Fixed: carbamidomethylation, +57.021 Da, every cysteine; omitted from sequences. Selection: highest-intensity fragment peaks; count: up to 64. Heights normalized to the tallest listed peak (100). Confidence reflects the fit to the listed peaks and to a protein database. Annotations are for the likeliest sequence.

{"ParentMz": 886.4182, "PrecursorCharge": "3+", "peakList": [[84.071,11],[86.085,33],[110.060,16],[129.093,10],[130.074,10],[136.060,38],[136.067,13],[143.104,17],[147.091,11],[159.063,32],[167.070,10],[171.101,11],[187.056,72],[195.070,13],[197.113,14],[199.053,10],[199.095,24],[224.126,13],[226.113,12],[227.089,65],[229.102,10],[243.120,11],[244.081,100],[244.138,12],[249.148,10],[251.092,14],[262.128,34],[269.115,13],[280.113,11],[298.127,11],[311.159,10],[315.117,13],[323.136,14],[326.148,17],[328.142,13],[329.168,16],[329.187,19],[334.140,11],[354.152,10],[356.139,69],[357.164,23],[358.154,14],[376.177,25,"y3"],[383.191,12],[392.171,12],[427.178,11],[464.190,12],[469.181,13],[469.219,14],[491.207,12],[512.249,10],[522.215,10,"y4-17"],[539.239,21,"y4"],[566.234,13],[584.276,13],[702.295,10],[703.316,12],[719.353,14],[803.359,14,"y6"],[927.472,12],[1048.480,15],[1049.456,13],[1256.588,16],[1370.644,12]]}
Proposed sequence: DAGIAPEEIDYINAHGTSTYYNDK
How sure: about even
Precursor neutral mass: 2656.233 Da

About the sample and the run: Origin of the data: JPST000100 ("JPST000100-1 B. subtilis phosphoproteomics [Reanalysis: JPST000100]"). Biological source: Bacillus subtilis. Recorded for this sample: extract: phosphopeptide enrichment. Peptides were generated by digestion with trypsin. For these measurements the instrument was TripleTOF 5600.